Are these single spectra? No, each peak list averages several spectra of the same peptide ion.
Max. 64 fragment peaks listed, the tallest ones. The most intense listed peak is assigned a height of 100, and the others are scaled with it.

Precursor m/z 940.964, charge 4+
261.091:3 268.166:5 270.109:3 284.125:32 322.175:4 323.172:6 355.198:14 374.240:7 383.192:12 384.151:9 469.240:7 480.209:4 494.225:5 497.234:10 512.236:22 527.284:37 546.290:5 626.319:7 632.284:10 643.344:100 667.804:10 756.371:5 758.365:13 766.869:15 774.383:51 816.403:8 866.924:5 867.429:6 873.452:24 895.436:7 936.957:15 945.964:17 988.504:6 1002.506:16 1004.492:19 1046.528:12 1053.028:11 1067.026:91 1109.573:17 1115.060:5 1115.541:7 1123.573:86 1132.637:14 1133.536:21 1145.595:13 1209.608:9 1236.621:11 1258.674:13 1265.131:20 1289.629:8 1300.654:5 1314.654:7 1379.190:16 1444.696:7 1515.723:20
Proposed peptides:
  GYRPQFYFRTTDVTGTIELPEGVEMVMPGDNIK (0.99)
PTMs: none | Monoisotopic mass: 3759.8277 Da | Backbone bonds with an ion: 17 of 32
Assignments: y6 at 643.344, b18(2+) at 1067.026, b19(2+) at 1123.573, y7 at 774.383, internal-PEG at 284.125, y8 at 873.452, internal-PEGVE at 512.236, y10 at 1133.536, b22(2+) at 1265.131, y14 at 1515.723, y9 at 1004.492, b16(2+) at 945.964, b24(2+) at 1379.190, b17(2+) at 1002.506, b16-H2O(2+) at 936.957, b12(2+) at 766.869, y14(2+) at 758.365, internal-PEGV at 383.192, b21(2+) at 1236.621, internal-PGDNI at 497.234, internal-PGDN at 384.151, y12 at 1289.629, b13(2+) at 816.403, b23(2+) at 1314.654, y6-NH3 at 626.319, b25(2+) at 1444.696, b15(2+) at 895.436, y3 at 374.240, b14(2+) 13C at 867.429, y21(2+) at 1115.060, b14(2+) at 866.924, y7-H2O at 756.371, y5 at 546.290, y6(2+) at 322.175, internal-EM at 261.091, internal-PGD at 270.109

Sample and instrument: The sample is from Escherichia coli. Fragmentation was done with HCD.